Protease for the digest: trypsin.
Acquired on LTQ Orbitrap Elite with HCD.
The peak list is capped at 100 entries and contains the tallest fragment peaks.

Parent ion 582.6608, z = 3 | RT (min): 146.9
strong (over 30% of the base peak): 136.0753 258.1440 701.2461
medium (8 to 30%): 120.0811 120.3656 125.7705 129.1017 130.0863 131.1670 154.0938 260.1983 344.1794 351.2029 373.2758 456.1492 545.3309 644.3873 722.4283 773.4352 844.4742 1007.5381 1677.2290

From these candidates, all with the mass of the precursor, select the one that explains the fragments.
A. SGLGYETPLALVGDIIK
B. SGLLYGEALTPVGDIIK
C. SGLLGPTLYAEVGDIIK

Option C: SGLLGPTLYAEVGDIIK. Looking at matched b and y ions, we get 5 for A, 5 for B and 8 for C.

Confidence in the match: firm, 99%
Fragment annotation:
* 260.1983 = y2
* 373.2758 = y3
* 545.3309 = y5
* 644.3873 = y6
* 773.4352 = y7
* 844.4742 = y8
* 1007.5381 = y9
* 258.1440 = b3
* 129.1017 = y1-H2O
* 130.0863 = y1-NH3
* 136.0753 = Y immonium